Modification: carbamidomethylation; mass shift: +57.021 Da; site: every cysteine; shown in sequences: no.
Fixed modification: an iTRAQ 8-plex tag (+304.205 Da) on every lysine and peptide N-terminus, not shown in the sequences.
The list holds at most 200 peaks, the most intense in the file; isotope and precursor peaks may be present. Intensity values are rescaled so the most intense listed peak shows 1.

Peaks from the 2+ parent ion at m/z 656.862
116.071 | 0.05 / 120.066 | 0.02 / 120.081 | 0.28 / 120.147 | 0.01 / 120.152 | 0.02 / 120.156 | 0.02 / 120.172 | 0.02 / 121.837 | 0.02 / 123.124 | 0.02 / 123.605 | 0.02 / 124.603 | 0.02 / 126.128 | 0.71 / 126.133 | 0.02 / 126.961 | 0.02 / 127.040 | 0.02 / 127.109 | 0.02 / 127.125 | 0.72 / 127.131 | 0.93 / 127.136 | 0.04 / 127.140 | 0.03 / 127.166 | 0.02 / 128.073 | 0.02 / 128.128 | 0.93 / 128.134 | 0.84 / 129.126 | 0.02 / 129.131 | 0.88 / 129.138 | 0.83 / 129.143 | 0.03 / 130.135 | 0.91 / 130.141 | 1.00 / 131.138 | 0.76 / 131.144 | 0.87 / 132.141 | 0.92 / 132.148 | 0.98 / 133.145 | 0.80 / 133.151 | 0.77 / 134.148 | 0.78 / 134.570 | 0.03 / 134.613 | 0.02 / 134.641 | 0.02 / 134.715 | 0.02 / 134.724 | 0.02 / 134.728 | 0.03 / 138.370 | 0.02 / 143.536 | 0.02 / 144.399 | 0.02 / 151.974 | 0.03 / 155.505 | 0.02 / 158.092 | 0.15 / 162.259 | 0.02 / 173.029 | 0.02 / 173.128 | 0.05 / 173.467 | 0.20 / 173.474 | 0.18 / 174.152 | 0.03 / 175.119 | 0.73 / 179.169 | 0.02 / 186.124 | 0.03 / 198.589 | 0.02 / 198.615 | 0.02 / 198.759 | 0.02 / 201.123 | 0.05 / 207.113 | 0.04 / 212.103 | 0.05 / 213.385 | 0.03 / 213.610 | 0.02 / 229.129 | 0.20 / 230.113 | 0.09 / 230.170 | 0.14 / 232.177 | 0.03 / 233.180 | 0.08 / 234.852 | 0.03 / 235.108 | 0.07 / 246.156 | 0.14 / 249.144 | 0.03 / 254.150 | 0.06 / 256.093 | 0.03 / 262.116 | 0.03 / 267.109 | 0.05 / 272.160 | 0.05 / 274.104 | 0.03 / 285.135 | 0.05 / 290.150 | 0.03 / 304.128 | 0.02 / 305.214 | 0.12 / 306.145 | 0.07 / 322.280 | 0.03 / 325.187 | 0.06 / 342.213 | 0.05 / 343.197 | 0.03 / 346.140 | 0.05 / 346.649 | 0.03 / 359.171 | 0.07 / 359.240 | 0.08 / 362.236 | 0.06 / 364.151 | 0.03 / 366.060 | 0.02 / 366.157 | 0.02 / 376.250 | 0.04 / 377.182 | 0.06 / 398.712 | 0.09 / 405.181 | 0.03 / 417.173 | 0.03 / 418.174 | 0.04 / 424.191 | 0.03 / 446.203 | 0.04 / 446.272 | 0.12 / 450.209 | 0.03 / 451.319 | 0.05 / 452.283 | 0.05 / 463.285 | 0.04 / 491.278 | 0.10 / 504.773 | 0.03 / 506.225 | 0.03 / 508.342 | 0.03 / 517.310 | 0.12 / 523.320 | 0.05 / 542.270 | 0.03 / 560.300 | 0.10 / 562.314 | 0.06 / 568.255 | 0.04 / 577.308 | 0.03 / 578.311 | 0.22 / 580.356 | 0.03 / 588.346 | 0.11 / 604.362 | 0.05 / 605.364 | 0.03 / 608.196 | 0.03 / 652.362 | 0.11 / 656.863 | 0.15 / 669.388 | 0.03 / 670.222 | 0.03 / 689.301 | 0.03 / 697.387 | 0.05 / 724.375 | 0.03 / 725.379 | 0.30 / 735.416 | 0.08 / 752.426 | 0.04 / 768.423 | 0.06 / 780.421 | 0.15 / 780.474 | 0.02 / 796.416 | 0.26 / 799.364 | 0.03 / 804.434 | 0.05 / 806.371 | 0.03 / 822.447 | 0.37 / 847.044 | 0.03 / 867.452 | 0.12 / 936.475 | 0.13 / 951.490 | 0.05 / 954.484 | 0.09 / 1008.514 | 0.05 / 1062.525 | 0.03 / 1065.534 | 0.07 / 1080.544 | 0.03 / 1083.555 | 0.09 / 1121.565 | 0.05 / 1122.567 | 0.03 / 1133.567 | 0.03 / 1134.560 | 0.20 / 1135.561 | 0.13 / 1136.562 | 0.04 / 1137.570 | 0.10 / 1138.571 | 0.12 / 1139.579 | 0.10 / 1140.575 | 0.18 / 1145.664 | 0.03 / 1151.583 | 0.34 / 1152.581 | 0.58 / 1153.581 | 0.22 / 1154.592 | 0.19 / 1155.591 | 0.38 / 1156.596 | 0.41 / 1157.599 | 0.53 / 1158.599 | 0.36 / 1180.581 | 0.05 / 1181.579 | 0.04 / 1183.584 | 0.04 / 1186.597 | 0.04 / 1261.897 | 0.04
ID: GESFAASIAR
Chance of being right: 99%
Chemical formula: C50[13C]7H93N16[15N]O18
Cleavages seen: 9 of 9
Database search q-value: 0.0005
Protein's organism: Saccharomyces cerevisiae
Neutral mass: 1311.709 Da
Peak annotations: y1-NH3 158.09; y1 175.12; internal AAS-H2O 212.10; y2-NH3 229.13; internal AAS 230.11; y2 246.16; internal ASI-H2O 254.15; internal ASI 272.16; internal FAA 290.15; tag ion 305.21; internal SFA 306.15; y3-NH3 342.21; internal AASI 343.20; internal ESF-H2O 346.14; y3 359.24; b1 362.24; internal ESF 364.15; internal SFAA 377.18; y4 446.27; a2 463.29; b2 491.28; y5 517.31; b3-H2O 560.30; b3 578.31; y6 588.35; precursor(2+) 656.86; a4 697.39; b4 725.38; y7 735.42; a5 768.42; b5 796.42; y8-H2O 804.43; y8 822.45; b6 867.45; b7-H2O 936.48; y9 951.49; b7 954.48

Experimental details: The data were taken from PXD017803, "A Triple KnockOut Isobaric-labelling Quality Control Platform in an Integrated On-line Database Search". The sample originates from Saccharomyces cerevisiae. Proteolysis: trypsin. Fragmented by HCD.